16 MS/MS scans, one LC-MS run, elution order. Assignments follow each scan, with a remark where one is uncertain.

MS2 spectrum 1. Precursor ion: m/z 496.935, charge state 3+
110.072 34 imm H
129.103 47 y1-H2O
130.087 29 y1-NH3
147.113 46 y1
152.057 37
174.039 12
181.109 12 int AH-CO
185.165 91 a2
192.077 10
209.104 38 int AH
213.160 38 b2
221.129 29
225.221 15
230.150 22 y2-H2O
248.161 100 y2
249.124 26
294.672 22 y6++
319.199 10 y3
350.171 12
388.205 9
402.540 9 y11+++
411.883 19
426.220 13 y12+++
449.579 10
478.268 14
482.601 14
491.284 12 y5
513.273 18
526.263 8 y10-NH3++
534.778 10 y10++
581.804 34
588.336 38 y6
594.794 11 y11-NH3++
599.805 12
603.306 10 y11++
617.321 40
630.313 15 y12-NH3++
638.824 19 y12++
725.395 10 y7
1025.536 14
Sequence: VIAHGK(+43.01)DHPTAATK, 25%; else (+43.01)-VIAHGKDHPTAATK, 20%
The fragments leave the site open.

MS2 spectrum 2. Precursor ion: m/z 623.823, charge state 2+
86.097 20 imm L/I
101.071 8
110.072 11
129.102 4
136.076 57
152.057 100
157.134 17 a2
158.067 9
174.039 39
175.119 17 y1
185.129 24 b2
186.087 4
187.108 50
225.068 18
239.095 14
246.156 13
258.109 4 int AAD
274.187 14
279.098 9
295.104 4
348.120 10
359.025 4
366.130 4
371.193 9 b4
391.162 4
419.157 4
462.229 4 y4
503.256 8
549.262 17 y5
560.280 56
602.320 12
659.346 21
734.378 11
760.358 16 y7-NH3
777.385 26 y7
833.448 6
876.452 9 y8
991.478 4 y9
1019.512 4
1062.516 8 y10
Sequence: LAADVGK(+43.01)SGTER, 90%
Matched intensity: 26%
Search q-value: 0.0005

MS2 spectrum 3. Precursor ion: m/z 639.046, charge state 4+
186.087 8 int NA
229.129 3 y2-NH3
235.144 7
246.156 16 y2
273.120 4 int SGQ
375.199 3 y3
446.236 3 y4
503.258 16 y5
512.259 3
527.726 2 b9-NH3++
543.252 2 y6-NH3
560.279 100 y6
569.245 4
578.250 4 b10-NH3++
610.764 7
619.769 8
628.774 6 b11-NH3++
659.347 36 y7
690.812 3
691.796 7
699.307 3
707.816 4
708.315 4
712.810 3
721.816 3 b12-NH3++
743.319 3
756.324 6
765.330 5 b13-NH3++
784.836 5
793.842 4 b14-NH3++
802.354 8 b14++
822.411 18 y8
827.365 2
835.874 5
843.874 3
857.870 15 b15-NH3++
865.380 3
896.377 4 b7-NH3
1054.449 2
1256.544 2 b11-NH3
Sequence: (+43.01)-NNYRNAHSATTWSGQYVGGAEAR, 35%

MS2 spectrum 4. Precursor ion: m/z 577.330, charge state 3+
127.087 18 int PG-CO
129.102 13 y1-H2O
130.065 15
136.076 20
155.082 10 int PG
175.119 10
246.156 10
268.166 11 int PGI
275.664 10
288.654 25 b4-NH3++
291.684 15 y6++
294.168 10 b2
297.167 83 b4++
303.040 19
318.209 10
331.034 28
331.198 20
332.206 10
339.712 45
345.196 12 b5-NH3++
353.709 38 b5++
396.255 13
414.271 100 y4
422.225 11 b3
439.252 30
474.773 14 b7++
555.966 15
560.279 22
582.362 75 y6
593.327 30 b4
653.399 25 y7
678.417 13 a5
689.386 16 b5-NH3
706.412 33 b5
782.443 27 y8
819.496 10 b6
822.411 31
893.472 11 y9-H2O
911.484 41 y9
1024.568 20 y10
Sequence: RHQK(+43.01)IIEEAPAPGIK, 90%
Matched intensity: 68%
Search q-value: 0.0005

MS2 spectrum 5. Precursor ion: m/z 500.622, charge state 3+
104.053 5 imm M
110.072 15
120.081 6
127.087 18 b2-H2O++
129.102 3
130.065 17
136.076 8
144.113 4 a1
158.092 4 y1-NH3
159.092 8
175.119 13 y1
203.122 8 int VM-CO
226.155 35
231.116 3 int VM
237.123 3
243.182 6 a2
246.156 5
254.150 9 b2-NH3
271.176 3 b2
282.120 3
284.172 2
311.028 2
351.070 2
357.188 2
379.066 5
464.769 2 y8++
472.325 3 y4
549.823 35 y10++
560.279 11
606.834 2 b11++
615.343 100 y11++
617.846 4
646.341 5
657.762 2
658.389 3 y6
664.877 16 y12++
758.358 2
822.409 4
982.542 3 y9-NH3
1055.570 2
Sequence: K(+43.01)VMVANRGEIAIR, 80%; else (+43.01)-KVMVANRGEIAIR, 10%
The fragments leave the site open.

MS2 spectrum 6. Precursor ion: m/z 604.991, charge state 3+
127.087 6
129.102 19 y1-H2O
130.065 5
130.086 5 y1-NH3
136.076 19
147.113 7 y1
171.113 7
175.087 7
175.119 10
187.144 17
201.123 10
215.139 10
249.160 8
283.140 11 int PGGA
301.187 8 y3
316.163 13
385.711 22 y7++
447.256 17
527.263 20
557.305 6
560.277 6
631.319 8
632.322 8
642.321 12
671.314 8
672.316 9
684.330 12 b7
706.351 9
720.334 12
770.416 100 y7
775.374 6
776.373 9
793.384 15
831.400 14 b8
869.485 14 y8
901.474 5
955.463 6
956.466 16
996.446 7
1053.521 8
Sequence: (+43.01)-TPGGAKEFLVPSREPGK, 30%; else TPGGAK(+43.01)EFLVPSREPGK, 5%
The fragments leave the site open.

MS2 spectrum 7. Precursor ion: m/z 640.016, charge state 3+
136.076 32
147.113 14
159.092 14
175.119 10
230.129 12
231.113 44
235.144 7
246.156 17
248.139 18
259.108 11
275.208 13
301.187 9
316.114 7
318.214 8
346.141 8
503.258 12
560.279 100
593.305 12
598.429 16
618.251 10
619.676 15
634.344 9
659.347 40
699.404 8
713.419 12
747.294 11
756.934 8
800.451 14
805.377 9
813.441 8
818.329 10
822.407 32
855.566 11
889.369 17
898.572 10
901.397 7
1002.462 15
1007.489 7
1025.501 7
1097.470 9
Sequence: unassigned

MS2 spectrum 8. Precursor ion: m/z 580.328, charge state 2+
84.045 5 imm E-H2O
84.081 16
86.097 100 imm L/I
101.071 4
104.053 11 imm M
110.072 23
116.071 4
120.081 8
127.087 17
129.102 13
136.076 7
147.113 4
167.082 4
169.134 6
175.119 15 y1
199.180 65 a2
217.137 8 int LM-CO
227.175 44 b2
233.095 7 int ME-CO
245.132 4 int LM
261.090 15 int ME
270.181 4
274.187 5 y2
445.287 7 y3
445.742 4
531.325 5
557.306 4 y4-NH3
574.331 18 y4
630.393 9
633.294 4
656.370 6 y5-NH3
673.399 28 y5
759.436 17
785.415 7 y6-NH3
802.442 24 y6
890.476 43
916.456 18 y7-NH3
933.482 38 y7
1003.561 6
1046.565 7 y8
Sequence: ILMEVEK(+43.01)VR, 90%
Matched intensity: 69%
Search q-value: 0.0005

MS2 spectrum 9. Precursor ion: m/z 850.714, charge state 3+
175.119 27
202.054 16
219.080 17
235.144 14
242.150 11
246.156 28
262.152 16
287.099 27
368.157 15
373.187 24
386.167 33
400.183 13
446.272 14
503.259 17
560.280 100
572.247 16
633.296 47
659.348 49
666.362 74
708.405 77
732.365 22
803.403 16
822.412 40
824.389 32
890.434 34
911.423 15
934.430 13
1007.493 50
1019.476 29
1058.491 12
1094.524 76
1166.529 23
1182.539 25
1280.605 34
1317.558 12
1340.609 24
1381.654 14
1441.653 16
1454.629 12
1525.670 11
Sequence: not identified

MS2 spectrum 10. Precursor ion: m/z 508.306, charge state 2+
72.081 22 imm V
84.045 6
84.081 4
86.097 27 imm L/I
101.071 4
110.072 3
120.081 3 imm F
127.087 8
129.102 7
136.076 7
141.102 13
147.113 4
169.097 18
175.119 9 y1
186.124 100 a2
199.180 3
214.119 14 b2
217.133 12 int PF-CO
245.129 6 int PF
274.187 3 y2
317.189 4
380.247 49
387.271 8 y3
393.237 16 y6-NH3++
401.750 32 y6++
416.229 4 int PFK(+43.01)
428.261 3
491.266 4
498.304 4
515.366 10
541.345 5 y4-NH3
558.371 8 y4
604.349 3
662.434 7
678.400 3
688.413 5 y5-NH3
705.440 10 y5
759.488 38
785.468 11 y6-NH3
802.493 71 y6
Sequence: NVPFK(+43.01)IVR, 90%
Matched intensity: 64%
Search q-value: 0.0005

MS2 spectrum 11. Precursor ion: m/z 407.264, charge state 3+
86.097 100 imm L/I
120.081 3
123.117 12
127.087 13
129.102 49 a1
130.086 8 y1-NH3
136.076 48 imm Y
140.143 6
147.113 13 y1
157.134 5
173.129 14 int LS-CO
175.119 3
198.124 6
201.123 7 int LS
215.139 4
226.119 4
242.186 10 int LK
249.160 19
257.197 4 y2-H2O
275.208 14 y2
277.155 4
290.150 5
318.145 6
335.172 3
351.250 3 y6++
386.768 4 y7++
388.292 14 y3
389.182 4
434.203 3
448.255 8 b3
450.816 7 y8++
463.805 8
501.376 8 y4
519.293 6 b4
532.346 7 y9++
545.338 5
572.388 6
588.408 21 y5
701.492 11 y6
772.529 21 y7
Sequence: (+43.01)-LYKALSLLKK, 75%; else LYK(+43.01)ALSLLKK, 15%
The fragments leave the site open.

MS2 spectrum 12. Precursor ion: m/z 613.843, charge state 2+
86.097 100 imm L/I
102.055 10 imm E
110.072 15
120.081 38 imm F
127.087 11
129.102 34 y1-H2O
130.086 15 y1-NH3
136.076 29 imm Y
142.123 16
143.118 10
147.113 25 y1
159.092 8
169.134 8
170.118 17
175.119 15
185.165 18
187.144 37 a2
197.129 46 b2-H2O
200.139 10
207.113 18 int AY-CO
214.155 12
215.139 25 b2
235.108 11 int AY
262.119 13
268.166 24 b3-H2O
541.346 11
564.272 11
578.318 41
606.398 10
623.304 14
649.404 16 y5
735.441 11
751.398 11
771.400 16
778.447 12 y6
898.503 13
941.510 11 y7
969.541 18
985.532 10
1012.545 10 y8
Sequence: LTAYEFAK(+43.01)LK, 90%
Matched intensity: 59%
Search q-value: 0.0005

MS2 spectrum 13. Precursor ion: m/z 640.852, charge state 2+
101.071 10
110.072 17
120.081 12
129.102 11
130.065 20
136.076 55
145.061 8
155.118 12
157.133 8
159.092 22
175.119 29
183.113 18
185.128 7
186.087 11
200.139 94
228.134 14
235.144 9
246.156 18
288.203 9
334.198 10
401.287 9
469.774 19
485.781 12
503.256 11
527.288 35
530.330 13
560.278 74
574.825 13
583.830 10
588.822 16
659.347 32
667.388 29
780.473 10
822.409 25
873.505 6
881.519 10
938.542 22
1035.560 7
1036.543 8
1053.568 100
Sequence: none found

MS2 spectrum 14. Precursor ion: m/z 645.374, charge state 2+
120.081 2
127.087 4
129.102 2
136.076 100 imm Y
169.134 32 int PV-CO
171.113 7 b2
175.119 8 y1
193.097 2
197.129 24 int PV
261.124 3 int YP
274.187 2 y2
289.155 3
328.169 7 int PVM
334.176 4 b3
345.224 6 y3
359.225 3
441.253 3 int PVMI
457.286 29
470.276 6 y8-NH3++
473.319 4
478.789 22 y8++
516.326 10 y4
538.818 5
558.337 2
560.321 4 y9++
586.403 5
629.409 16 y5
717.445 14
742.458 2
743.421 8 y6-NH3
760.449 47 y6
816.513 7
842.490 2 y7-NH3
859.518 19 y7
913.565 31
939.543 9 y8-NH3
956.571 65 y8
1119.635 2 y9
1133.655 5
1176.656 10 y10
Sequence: IGYPVMIK(+43.01)AVR, 85%
Matched intensity: 78%
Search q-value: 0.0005

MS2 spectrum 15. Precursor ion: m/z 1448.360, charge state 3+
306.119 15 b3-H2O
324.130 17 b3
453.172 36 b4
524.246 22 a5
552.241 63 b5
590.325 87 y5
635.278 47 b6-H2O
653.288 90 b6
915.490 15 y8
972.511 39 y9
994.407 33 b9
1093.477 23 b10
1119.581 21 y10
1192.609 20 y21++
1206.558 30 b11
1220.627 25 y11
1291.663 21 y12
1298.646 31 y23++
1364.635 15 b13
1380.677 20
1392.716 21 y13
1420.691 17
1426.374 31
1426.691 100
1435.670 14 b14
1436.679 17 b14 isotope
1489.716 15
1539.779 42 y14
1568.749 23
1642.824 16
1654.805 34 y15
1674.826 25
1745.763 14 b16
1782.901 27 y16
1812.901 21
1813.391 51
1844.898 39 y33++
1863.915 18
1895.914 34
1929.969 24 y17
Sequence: HGEEVTPEDVLSAAM(+15.99)YPDVFAHFKDFTATFGPLDSLNTR with an M+2 precursor, 99%
Matched intensity: 70%
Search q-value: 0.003

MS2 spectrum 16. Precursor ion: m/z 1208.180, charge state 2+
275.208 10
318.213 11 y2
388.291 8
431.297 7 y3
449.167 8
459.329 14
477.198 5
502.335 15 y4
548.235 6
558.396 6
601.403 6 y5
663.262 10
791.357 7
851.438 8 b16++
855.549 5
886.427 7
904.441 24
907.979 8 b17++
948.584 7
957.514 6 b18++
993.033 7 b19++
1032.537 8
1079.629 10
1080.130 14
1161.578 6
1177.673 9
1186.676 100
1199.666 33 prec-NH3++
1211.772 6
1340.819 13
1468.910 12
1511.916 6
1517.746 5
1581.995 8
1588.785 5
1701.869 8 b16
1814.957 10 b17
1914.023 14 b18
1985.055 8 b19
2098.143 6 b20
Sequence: LITEALSVSQERVGMSLVALK(+43.01)K, 40%

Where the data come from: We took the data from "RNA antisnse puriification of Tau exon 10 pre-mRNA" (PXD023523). The sample was sourced from Homo sapiens. Conditions of this sample: strain: SH-SY5Y; material: cells; genotype: stably expressing Tau minigene; treatment: GAPDH mRNA probe pull-down (control); extract: RNA antisense purification after UV crosslinking. Proteins were proteolysed with trypsin. Acquired on Q Exactive HF with HCD.